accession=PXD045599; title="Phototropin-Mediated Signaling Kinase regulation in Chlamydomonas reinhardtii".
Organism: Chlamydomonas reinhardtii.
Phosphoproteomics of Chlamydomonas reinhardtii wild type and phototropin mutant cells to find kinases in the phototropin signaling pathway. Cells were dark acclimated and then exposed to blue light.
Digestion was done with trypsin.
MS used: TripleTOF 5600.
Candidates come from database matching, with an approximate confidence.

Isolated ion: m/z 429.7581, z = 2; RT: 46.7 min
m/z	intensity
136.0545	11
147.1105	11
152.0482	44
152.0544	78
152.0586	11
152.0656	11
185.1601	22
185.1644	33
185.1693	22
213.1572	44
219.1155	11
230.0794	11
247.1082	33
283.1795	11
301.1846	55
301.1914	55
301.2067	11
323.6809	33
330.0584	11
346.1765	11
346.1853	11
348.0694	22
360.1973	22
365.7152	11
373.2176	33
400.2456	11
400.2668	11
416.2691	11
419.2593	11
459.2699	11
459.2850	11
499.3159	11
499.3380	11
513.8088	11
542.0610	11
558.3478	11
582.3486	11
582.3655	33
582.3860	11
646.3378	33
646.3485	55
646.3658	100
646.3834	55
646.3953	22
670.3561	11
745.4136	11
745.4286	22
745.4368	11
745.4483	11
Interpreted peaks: y1 at 147.1105; a2 at 185.1644; b2 at 213.1572; y3 at 301.1846; y6++ at 323.6809; internal-VM[Oxidation]V at 346.1765; b3 at 360.1973; y7++ at 373.2176; b4 at 459.2699; y5 at 499.3159; y6 at 646.3658; y7 at 745.4286
Proposed sequence: IVM[Oxidation]VVPGK (prob. 98%)
Modified residues: oxidation on M3
Calculated mass: 857.5045 Da
Backbone bonds with an ion: 6 of 7
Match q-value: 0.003
Source protein: ACT domain-containing protein (CHLRE_01g055453v5, A0A2K3E8D8)
Residues: 358-365
Species: Chlamydomonas reinhardtii
Order not fixed by the main ion series: P6-G7